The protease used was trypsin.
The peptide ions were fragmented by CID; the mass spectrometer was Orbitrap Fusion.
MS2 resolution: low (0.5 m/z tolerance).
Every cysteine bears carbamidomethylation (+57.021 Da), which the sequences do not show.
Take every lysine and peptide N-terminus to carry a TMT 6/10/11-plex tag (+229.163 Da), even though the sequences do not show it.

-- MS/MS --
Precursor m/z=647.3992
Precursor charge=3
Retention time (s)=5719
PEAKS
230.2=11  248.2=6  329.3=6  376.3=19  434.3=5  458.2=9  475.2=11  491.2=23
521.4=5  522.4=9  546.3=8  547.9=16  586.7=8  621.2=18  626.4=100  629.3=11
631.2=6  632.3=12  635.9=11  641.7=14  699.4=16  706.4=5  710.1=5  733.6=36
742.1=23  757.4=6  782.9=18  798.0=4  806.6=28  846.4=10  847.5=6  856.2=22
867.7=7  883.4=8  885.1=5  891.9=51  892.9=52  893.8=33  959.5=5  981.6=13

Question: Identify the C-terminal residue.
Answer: Lysine, i.e. K.

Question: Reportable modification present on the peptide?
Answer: No reportable modification.

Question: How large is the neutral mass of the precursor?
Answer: Applying (m/z − 1.00728) × 3 yields 1939.176 Da.

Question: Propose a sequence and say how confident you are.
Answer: VFDVRLNGHVVVK
Confidence: confident, 98%

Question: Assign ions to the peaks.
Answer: 329.3 (b1+), 376.3 (y1+), 434.3 (y6++), 458.2 (b2-H2O+ or y2-NH3+), 475.2 (y2+), 491.2 (y7++), 522.4 (b12+++), 547.9 (y8++), 626.4 (y9++), 641.7 (precursor-H2O+++), 733.6 (b11++), 782.9 (b12++), 806.6 (y12++), 846.4 (b5+), 847.5 (b5+ isotope), 867.7 (y6+), 959.5 (b6+), 981.6 (y7+)

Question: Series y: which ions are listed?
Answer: y1, y2, y6, y7, y8, y9 and y12.

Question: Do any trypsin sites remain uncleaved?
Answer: The missed-cleavage count is 1, with no cut after R5.